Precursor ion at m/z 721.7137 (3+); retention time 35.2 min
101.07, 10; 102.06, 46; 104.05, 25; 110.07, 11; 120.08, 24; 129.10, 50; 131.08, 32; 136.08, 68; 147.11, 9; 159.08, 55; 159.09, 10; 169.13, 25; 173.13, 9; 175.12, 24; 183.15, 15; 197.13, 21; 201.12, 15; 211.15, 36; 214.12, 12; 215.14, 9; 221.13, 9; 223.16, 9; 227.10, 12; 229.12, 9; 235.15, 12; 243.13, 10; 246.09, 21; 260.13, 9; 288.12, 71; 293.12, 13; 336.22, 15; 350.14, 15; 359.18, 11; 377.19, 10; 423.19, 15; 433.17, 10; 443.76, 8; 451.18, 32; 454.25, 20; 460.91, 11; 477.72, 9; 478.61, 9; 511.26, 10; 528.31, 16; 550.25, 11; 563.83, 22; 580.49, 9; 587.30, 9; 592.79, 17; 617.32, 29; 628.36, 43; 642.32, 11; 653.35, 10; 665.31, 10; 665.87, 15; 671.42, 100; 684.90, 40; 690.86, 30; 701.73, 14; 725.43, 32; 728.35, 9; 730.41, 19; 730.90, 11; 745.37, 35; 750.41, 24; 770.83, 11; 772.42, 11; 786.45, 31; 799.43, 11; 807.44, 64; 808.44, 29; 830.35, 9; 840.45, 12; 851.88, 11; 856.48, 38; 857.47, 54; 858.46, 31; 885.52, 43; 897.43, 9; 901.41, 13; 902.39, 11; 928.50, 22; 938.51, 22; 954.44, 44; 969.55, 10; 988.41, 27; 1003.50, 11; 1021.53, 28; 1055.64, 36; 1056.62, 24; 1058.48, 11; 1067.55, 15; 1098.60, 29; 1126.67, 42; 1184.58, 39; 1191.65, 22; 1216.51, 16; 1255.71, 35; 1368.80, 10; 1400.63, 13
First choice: TGEYVNMIEAGIVDPAKVTR (99%)
Calculated mass: 2162.1042 Da
Mass error: +7.0 ppm
Share of listed intensity explained: 44%
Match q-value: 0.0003
Order taken from the database: T1-G2, G11-I12, P15-T19
Peak identities:
102.06: E immonium
104.05: M immonium
131.08: a2
136.08: Y immonium
159.08: b2
175.12: y1
260.13: a3
288.12: b3
336.22: y6(2+)
350.14: int(GEY)
359.18: int(NMI)
377.19: int(YVN)
423.19: a4
433.17: b4-H2O
451.18: b4
528.31: y10(2+)
550.25: b5
563.83: y11(2+)
628.36: y12(2+)
671.42: y6
684.90: y13(2+)
750.41: y14(2+)
786.45: y7
807.44: y15(2+)
885.52: y8
938.51: y17(2+)
1055.64: y10
1126.67: y11
1255.71: y12
1368.80: y13

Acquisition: The biological material was derived from Desulfofundulus sp. TPOSR. Sample conditions: strain: TPOSR (DSM 110707); genome: GCF_011393055.1; material: cells; treatment: lactate (20 mM) as electron donor; time: mid-exponential phase. The proteins had been digested by trypsin. The instrument in this experiment was Orbitrap Exploris 480; ions were fragmented by HCD.